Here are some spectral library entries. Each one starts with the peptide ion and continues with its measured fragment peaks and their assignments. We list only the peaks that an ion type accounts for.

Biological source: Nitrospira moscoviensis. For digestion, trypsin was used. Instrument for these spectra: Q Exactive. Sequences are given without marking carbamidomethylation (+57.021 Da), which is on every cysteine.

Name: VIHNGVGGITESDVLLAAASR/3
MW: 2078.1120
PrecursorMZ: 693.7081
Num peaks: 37
158.091 8 y1-NH3
175.118 30 y1
185.128 6 int. LA
185.164 14 a2
203.102 9 int. TE-CO
213.086 6 int. TE-H2O
213.158 7 b2
231.097 20 int. TE
245.124 13 y2-NH3
252.109 6 int. HN
262.149 11 y2
316.161 7 y3-NH3
333.187 21 y3
350.218 11 b3
404.223 56 y4
433.156 12 int. TESD
464.260 7 b4
465.761 7 b10-H2O++
474.767 6 b10++
475.262 100 y5
521.286 11 b5
588.345 100 y6
620.350 19 b6
631.313 11 b13-H2O++
640.314 21 b13++
677.374 10 b7
701.428 78 y7
734.393 23 b8
800.499 24 y8
847.474 34 b9
915.522 19 y9
930.502 9 b10-H2O
948.524 10 b10
1002.556 24 y10
1131.601 11 y11
1232.648 7 y12
1279.617 25 b13
Certainty: 99%

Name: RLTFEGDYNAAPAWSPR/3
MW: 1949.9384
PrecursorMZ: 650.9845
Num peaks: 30
136.075 68 Imm-Y
141.101 12 int. AP-CO
159.091 13 Imm-W
169.096 10 int. AP
175.119 19 y1
185.091 4 int. SP
186.087 6 int. NA
186.122 5 b3++
187.143 7 int. LT-CO
215.138 7 int. LT
255.144 10 y2-NH3
272.171 11 y2
278.113 11 int. YN
357.191 13 y6++
359.202 8 y3
442.206 5 int. PAWS
518.307 10 b4
545.278 16 y4
584.272 17 b10++
616.319 16 y5
713.368 100 y6
784.408 14 y7
801.389 8 b7-H2O
819.396 63 b7
855.436 5 y8
982.459 22 b8
1096.507 16 b9
1167.539 7 b10
1210.583 9 a11
1238.570 5 b11
Certainty: 99%

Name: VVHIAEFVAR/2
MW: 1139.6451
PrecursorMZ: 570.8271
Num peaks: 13
86.097 63 Imm-L/I
102.055 7 Imm-E
110.071 100 Imm-H
120.080 28 Imm-F
158.093 9 y1-NH3
171.148 11 a2
175.118 51 y1
311.168 10 y5++
336.200 42 b3
471.758 25 y8++
492.289 10 y4
692.366 52 y6
805.450 43 y7
Certainty: 99%